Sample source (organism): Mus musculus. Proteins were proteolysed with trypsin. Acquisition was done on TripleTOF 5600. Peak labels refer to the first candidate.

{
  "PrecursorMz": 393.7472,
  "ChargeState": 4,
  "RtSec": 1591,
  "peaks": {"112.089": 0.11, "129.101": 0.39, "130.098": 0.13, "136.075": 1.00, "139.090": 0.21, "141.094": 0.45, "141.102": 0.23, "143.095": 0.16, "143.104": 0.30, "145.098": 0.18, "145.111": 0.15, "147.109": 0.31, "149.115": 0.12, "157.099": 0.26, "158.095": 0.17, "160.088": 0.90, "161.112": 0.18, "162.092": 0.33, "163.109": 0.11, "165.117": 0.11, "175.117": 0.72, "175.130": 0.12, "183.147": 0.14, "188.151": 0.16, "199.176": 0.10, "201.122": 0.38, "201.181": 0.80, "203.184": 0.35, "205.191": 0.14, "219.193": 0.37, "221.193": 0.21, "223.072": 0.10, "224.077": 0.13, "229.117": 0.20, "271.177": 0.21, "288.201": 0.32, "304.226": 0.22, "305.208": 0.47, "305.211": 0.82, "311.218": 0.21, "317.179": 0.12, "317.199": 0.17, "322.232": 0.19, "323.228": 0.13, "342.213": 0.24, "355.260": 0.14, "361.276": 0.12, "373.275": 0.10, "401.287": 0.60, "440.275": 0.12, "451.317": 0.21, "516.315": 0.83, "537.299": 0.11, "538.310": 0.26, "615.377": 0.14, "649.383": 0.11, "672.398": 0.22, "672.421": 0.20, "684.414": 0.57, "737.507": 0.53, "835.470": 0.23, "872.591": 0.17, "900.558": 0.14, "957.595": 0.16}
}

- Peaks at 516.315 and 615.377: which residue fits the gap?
  The step is 99.062; valine (V) has residue mass 99.068 and matches it.

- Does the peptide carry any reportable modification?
  Reportable modification: yes; an iTRAQ 8-plex tag on the N-terminus and an iTRAQ 8-plex tag on K1.

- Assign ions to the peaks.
  imm(Y) = 136.08 | y1-17 = 158.10 | y1 = 175.12 | y2-17 = 271.18 | y2 = 288.20 | cleaved tag = 305.21 | y3 = 401.29 | y4 = 516.32 | y5 = 615.38 | y6 = 672.40 | b1 = 737.51 | y7 = 835.47 | a2 = 872.59 | b2 = 900.56 | b3 = 957.60

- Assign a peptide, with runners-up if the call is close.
  [+304.2054]-K[+304.2054]YGVDLIR, secure, 99%

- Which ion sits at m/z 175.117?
  The ion at m/z 175.117 is y1, corresponding to the last residue (R), charge 1+.

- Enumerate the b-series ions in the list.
  b1, b2 and b3.

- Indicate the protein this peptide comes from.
  WD repeat-containing protein 82 (Wdr82, Q8BFQ4), residues 63 to 70.